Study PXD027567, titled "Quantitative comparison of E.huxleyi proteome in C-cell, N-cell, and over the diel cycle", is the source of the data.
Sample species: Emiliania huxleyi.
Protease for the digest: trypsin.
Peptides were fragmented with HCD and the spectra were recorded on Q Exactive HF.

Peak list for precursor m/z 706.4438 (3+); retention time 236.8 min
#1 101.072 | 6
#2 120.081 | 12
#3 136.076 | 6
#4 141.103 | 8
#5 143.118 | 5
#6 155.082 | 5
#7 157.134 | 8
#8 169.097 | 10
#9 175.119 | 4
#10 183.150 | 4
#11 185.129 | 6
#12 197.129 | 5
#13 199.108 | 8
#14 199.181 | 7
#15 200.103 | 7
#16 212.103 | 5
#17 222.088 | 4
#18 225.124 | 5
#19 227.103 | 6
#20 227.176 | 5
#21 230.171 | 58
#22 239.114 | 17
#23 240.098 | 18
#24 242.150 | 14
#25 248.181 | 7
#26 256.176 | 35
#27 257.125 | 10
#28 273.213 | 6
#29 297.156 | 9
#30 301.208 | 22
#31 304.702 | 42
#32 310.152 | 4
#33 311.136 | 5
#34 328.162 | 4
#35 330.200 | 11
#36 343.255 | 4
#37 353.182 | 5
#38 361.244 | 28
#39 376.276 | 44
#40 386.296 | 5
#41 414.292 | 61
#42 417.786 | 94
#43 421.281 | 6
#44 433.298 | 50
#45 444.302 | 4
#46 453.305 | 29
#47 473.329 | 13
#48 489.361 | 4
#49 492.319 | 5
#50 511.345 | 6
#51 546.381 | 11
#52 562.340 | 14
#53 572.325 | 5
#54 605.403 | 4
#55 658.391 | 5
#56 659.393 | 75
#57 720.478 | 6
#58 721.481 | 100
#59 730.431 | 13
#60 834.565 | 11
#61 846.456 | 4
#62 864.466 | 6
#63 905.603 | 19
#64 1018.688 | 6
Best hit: [+229.1629]-ALPPLLALLQQAPEGK[+229.1629] (prob. 99%)
Modified residues: a TMT 6/10/11-plex tag on the N-terminus and a TMT 6/10/11-plex tag on K16
Elemental formula: C93[13C]8H171N21[15N]2O25
Precursor error: +3.3 ppm
Explained intensity: 61%
Backbone bonds with an ion: 12 of 15
Protein: RING-type domain-containing protein (EMIHUDRAFT_457623, R1EW46)
Location: 122-137
Protein's organism: Emiliania huxleyi
Order not shown by the fragments: P4-L5, L9-Q11
Fragment annotation:
721.481	b5
659.393	y4
414.292	b2
230.171	whole tag
433.298	y2
376.276	y1
301.208	b1
905.603	b7
562.340	y3
242.150	internal-LQ
730.431	y5
834.565	b6
330.200	y4++
169.097	internal-AP
257.125	internal-QQ
297.156	internal-QAP
199.108	internal-PE-CO
141.103	internal-AP-CO
157.134	internal-LA-CO
200.103	internal-QA
199.181	internal-LL-CO
511.345	b3
185.129	internal-LA
227.103	internal-PE
1018.688	b8
101.072	Imm-Q
273.213	a1
421.281	internal-LPPL
492.319	internal-PPLLA
227.176	internal-LL
386.296	a2
328.162	internal-QQA
605.403	internal-PPLLAL